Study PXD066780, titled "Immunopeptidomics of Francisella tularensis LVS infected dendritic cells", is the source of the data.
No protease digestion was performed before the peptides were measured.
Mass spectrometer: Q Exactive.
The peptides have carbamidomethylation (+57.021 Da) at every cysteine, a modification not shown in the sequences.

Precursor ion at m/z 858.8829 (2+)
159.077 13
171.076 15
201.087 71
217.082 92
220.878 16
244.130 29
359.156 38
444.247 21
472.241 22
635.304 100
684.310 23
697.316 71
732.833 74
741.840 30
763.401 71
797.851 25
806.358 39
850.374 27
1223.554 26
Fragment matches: 244.130 (b2), 359.156 (b3), 472.241 (b4), 635.304 (b5), 763.401 (b6), 1223.554 (b11), 741.840 (b14++), 806.358 (b15++), 217.082 (y2-H2O), 697.316 (b13-H2O++), 732.833 (b14-H2O++), 797.851 (b15-NH3++), 444.247 (a4), 850.374 (precursor-NH3++), 159.077 (int SA), 201.087 (int AE)
Assignment: KDDLYKDSSGNTSAES
Posterior probability: 0.99
Not ruled out: none found
PTMs: none
Elemental formula: C69H109N19O32
Calculated monoisotopic mass: 1715.7486 Da
Mass error: +1.5 ppm
Share of listed intensity explained: 93%
Cleavages seen: 8 of 15